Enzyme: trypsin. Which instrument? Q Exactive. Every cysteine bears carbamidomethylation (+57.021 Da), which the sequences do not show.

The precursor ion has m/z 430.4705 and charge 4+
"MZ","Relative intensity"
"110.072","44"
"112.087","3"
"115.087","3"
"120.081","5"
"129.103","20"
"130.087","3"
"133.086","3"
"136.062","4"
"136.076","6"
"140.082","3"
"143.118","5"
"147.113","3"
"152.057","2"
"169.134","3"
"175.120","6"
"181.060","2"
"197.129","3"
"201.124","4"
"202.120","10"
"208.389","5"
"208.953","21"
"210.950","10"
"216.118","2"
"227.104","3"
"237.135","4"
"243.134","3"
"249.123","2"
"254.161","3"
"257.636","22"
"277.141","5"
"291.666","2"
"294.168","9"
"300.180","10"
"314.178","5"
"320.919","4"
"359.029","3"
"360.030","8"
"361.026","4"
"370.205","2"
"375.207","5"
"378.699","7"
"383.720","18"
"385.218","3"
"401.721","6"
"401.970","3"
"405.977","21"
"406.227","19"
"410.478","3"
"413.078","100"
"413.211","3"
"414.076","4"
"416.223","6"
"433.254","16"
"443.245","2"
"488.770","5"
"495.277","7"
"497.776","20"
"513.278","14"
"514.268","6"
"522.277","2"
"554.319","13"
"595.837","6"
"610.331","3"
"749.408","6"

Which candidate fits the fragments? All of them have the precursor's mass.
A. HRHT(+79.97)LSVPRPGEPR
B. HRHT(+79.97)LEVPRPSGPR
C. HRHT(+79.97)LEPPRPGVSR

Option B: HRHT(+79.97)LEVPRPSGPR.

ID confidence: confident
Identified fragments: immonium H at 110.072, immonium R-17 at 112.087, int(VP-28) at 169.134, y(1) at 175.120, int(VP) at 197.129, b(3)^2+ at 216.118, int(LE) at 243.134, y(2)-18 at 254.161, b(4)-98^2+ at 257.636, b(2)-17 at 277.141, b(2) at 294.168, b(5)-98^2+ at 314.178, y(7)-17^2+ at 375.207, b(6)-98^2+ at 378.699, y(7)^2+ at 383.720, precursor-98^4+ at 405.977, precursor-98^4+ iso1 at 406.227, y(4) at 416.223, y(8)^2+ at 433.254, y(9)-18^2+ at 488.770, y(9)^2+ at 497.776, y(5) at 513.278, b(4)-98 at 514.268, y(10)^2+ at 554.319, y(11)-98^2+ at 595.837, y(7)-17 at 749.408